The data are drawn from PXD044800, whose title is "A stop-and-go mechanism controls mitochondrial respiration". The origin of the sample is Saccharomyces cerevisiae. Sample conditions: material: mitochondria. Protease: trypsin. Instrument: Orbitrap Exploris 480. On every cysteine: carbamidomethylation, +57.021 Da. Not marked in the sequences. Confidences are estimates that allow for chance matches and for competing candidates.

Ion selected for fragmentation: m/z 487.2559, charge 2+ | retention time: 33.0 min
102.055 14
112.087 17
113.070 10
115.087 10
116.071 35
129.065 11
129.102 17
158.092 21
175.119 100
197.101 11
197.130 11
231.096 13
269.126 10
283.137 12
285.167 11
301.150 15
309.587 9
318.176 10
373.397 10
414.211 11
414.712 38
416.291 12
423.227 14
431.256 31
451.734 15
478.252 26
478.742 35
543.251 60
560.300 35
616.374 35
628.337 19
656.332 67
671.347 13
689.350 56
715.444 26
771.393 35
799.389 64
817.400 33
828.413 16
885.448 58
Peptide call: AGREELE(+14.02)R
Confidence in the match: 90%
Also possible: none
PTMs: methylation on E7
Elemental formula: C39H68N14O15
Calculated monoisotopic mass: 972.4989 Da
Error: -1.7 ppm
Matched intensity: 76%
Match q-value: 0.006
Source protein: Cytochrome b-c1 complex subunit 8, mitochondrial (QCR8, P08525)
Location: 84-91
Neutral mass: 972.497 Da
Stretches of unproven order: none
What each peak is:
imm E 102.06
imm R-NH3 112.09
b(2) 129.07
y(1)-NH3 158.09
y(1) 175.12
b(3) 285.17
y(2)-NH3 301.15
y(2) 318.18
b(4) 414.21
y(6)-NH3(2+) 414.71
y(6)(2+) 423.23
y(3) 431.26
y(7)(2+) 451.73
p-H2O(2+) 478.25
p-NH3(2+) 478.74
b(5) 543.25
y(4) 560.30
a(6) 628.34
b(6) 656.33
y(5)-H2O 671.35
y(5) 689.35
a(7) 771.39
b(7) 799.39
y(6)-NH3 828.41
y(7)-NH3 885.45